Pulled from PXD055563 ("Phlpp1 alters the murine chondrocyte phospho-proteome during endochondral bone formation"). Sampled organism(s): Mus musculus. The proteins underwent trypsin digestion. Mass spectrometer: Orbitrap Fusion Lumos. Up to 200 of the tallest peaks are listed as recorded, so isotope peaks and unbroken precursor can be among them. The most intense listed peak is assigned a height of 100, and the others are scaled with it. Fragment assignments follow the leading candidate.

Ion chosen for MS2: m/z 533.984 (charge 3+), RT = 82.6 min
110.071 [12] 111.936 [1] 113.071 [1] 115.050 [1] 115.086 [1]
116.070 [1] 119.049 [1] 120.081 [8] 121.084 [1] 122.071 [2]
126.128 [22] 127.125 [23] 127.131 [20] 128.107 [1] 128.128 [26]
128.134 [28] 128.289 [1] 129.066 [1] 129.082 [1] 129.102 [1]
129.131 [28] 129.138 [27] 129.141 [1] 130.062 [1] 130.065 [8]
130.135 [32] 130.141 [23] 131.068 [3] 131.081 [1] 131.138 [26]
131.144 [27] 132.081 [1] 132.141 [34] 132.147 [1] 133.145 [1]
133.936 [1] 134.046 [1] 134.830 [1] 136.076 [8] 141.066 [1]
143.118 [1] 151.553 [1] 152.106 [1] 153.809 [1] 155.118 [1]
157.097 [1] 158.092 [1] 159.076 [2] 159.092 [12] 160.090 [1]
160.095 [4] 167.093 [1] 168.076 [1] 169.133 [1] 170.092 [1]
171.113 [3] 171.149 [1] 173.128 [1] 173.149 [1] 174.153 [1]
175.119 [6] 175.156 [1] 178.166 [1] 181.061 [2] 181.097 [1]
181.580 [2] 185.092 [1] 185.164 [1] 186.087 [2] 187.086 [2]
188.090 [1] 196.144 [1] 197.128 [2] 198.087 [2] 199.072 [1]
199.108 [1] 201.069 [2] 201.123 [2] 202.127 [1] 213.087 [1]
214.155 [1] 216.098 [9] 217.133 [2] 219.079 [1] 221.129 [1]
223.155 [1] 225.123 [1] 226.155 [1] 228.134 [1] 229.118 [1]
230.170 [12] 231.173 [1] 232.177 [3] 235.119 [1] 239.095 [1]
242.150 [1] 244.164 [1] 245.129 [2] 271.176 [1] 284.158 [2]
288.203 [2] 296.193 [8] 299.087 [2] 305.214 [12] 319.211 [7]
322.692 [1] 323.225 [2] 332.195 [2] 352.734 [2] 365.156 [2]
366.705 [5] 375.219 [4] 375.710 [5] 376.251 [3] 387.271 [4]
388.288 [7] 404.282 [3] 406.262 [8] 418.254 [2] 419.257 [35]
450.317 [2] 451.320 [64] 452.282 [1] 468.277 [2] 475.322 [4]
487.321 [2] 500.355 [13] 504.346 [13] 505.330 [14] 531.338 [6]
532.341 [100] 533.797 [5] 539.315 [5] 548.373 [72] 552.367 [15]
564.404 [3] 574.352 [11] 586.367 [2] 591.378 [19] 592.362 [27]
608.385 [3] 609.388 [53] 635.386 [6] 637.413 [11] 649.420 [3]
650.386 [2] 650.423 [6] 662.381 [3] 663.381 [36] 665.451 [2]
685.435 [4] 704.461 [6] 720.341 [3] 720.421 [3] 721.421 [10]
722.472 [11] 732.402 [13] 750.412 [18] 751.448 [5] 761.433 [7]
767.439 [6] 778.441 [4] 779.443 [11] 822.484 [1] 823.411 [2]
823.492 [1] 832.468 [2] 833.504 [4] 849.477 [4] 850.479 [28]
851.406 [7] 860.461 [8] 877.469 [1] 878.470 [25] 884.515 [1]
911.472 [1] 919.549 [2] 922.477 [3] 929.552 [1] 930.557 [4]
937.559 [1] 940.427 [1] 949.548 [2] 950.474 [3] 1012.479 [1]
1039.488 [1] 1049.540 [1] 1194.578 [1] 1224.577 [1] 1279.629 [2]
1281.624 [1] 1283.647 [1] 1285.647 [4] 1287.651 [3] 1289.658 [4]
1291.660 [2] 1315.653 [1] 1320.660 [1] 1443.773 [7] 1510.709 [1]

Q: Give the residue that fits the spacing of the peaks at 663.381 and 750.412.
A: The gap equals 87.031 and corresponds to serine (S), which has a residue mass of 87.032.

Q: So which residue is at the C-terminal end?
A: The residue is lysine (K).

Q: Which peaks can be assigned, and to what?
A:
y1 +K[+304.2071]: 451.320
y2 +T: 552.367
y3 +G: 609.388
y4 +L: 722.472
y6 +SQ: 937.559
b1 +[+304.2071]-N: 419.257
b2 +L: 532.341
b3 +M: 663.381
b4 +S: 750.412
b5 +Q: 878.470
y3-H2O: 591.378
y3-NH3: 592.362
y3-H2O++: 296.193
y4-H2O: 704.461
y4-H2O++: 352.734
y5-NH3: 833.504
y6-H2O: 919.549
b4-H2O: 732.402
b5-H2O: 860.461
a2: 504.346
a3: 635.386
a5: 850.479
internal GT-CO: 131.081
internal GT-H2O: 141.066
internal LG-CO: 143.118
internal GT: 159.076
internal LG: 171.113
internal SQ-H2O: 198.087
internal MS-H2O: 201.069
internal QL-CO: 214.155
internal SQ: 216.098
internal MS: 219.079
internal QL: 242.150
cleaved tag: 305.214
reporter: 126.128
reporter: 127.125
reporter: 127.131
reporter: 128.128
reporter: 128.134
reporter: 129.131
reporter: 129.138
reporter: 129.141
reporter: 130.135
reporter: 130.141
reporter: 131.138
reporter: 131.144
reporter: 132.141
reporter: 132.147
reporter: 133.145

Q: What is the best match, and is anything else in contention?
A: [+304.2071]-NLMSQLGTK[+304.2071]
Reliability: very high

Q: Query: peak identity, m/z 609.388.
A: m/z 609.388 is y3: the last 3 residues (GTK), charge 1+.

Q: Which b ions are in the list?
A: b1, b2, b3, b4 and b5.

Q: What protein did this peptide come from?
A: Syntaxin-12 (Stx12, Q9ER00), residues 45 to 53.